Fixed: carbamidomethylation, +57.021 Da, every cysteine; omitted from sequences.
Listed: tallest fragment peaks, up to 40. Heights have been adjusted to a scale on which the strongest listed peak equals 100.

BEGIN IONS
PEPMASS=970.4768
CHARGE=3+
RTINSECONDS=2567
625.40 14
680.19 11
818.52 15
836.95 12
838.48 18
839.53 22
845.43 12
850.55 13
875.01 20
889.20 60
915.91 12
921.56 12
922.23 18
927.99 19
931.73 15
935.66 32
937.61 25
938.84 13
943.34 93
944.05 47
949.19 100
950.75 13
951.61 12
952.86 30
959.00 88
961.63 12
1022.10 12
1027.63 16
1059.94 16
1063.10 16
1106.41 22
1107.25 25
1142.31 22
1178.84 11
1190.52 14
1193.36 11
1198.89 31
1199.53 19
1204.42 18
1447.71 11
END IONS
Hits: {"EDMHNASALAGM[+15.9949]AFTNASLGLVHSLAHK": "fairly confident"}
Modified residues: oxidation on M12
Molecular formula: C124H197N37O40S2
Calculated monoisotopic mass: 2908.3960 Da
Precursor mass error: +4.3 ppm
Source protein: Iron-containing alcohol dehydrogenase (FXB42_01820, A0A5D0WWM4)
Species: Acetobacterium wieringae
Observed mass: 2908.409 Da
Matched peaks:
- 680.19: b_6-H2O
- 839.53: b_16++
- 875.01: b_17++
- 889.20: y_26+++
- 935.66: y_18++
- 961.63: y_9
- 1027.63: y_20++
- 1059.94: b_21++
- 1063.10: y_21++
- 1106.41: y_22++
- 1142.31: y_23++
- 1198.89: y_24++
- 1447.71: y_14

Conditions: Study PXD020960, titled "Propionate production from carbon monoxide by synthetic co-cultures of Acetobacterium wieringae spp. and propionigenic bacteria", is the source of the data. Species listed for the study: Acetobacterium wieringae and Anaerotignum neopropionicum DSM 3847. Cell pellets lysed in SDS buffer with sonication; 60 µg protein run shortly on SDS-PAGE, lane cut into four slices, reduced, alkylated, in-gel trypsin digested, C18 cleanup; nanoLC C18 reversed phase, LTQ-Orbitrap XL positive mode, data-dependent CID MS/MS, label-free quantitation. Sample conditions: strain: Acetobacterium wieringae strain JM + Anaerotignum neopropionicum DSM 3847; material: cell pellet; treatment: carbon monoxide with 20 mM acetate; medium: basal medium with 1 mM formate, 0.1 g/L yeast extract, 20 mM acetate, CO/N2/CO2 (50:30:20) headspace; time: day 4; extract: SDS lysate, in-gel trypsin digest; fraction: gel slice 2. The peptides come from proteins digested with trypsin. Note that fragmentation was by CID. Low-resolution MS/MS; allow 0.5 m/z on fragment masses.